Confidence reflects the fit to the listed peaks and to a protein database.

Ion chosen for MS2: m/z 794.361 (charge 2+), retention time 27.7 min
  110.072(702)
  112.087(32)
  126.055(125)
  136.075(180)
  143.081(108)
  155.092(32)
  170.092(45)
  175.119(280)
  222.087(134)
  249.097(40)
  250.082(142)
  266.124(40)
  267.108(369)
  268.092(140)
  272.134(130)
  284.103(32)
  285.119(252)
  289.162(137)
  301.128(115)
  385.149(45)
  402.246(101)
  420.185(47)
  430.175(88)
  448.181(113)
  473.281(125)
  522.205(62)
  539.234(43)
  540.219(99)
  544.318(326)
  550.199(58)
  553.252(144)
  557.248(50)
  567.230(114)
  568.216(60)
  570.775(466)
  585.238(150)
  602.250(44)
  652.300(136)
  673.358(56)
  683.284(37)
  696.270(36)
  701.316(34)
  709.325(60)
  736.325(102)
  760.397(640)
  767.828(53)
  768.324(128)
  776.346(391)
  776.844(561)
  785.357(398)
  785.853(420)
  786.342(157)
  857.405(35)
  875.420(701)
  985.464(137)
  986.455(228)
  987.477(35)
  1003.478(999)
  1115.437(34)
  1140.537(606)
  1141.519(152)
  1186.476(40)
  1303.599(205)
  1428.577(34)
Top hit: (ac)-QNYHQDSEAAINR
Estimated confidence: 0.60
Alternatives: none of these (0.40)
Neutral mass: 1586.707 Da
Fragment ions: [(110.072, "imm(H)"), (112.087, "imm(R-17)"), (136.075, "imm(Y)"), (143.081, "a1"), (175.119, "y1"), (266.124, "int. HQ"), (267.108, "b2-18"), (268.092, "b2-17"), (272.134, "y2-17"), (285.119, "b2"), (289.162, "y2"), (301.128, "int. YH"), (402.246, "y3"), (420.185, "a3"), (430.175, "b3-18"), (448.181, "b3"), (473.281, "y4"), (544.318, "y5"), (557.248, "a4"), (567.230, "b4-18"), (568.216, "b4-17"), (570.775, "y10^2"), (585.238, "b4"), (652.300, "y11^2"), (673.358, "y6"), (696.270, "b5-17"), (709.325, "y12^2"), (760.397, "y7"), (785.357, "p-18^2"), (785.853, "p-17^2"), (857.405, "y8-18"), (875.420, "y8"), (985.464, "y9-18"), (986.455, "y9-17"), (1003.478, "y9"), (1115.437, "b9"), (1140.537, "y10"), (1186.476, "b10"), (1303.599, "y11")]

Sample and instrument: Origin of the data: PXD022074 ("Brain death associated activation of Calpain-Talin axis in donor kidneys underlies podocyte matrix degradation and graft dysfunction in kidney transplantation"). This sample is of Homo sapiens origin. Proteolytic enzyme: trypsin. Spectrometer: Q Exactive HF.